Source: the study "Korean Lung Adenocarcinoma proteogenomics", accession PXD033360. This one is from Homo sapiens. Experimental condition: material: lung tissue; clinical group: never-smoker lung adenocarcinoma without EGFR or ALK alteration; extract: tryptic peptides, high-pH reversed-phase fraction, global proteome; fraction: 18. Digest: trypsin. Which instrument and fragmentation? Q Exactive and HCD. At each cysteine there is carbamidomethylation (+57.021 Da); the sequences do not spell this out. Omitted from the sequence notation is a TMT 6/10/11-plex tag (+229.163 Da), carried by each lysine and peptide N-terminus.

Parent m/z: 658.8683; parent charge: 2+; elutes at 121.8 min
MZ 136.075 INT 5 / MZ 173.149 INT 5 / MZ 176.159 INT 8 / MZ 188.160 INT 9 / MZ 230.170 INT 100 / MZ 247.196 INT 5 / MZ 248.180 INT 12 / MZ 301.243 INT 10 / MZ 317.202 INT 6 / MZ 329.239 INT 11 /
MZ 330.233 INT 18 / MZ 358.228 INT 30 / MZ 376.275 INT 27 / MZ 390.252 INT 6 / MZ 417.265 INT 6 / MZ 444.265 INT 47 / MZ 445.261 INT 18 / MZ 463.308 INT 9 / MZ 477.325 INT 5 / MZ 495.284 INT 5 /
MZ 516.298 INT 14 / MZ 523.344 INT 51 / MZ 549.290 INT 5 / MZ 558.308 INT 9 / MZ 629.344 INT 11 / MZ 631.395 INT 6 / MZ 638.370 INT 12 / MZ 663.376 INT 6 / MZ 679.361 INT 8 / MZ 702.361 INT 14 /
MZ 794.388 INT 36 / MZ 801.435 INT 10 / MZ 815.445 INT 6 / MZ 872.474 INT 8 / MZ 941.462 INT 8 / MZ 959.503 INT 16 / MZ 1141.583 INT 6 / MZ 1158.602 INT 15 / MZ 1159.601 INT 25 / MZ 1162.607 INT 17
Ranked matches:
1. QSAYDFK (prob. 99%)
Monoisotopic mass: 1315.7178 Da
Error: +3.2 ppm
Cleavages seen: 6 of 6
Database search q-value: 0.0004
Source protein: Serine/threonine-protein kinase 25 (STK25, O00506)
Organism: Homo sapiens
Residues the ladder does not order: none
Matched peaks:
ion	m/z
imm(Y)	136.075
whole tag	230.170
a1	330.233
b1	358.228
y1	376.275
a2	417.265
b2	445.261
b3	516.298
y2	523.344
y3	638.370
b4	679.361
b5	794.388
y4	801.435
y5	872.474
b6	941.462
y6	959.503